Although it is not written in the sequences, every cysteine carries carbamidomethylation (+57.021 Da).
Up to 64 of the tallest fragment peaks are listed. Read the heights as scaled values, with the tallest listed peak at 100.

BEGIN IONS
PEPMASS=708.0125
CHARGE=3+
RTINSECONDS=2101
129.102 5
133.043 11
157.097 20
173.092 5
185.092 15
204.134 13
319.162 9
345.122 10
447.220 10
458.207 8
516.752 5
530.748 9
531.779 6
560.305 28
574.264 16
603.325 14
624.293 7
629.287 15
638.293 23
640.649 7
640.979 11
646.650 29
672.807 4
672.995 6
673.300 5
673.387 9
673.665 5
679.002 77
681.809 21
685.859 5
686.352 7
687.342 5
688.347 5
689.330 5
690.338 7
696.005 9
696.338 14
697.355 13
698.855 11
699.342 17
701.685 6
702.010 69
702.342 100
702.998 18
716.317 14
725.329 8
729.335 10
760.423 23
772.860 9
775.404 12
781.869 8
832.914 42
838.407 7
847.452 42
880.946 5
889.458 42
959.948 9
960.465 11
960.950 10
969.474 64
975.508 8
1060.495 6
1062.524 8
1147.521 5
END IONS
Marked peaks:
parent-NH3+++	702.342
y18+++	679.002
parent-H2O+++	702.010
y17++	969.474
y15++	832.914
y16++	889.458
y8+	847.452
y17+++	646.650
y5+	560.305
b11++	638.293
y7+	760.423
b12++	681.809
a2+	157.097
b10++	574.264
b2+	185.092
b11-H2O++	629.287
b13-H2O++	716.317
y2+	204.134
y13++	697.355
y14++	775.404
Imm-C(cam)	133.043
y17-H2O++	960.465
b6+	729.335
y4+	447.220
b3+	345.122
b17++	959.948
b14-H2O++	772.860
b9++	530.748
y6+	673.387
y3+	319.162
b14++	781.869
b4+	458.207
y9+	975.508
b13++	725.329
b15++	838.407
b9+	1060.495
y10++	531.779
b10+	1147.521
y13-H2O++	688.347
b12-NH3++	673.300
y1-H2O+	129.102
y16-NH3++	880.946
b12-H2O++	672.807
Candidate: SPCLDRPSFSQSSILQDGK
Confidence: 0.99
Modifications: only the fixed ones
Theoretical neutral mass: 2121.0161 Da
Precursor error: -0.2 ppm
Bonds covered: 15 of 18
Order taken from the database: P7-F9, G18-K19

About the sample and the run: Recorded for this sample: run type: standard. Fragmentation method: HCD. The peptides are synthetic standards.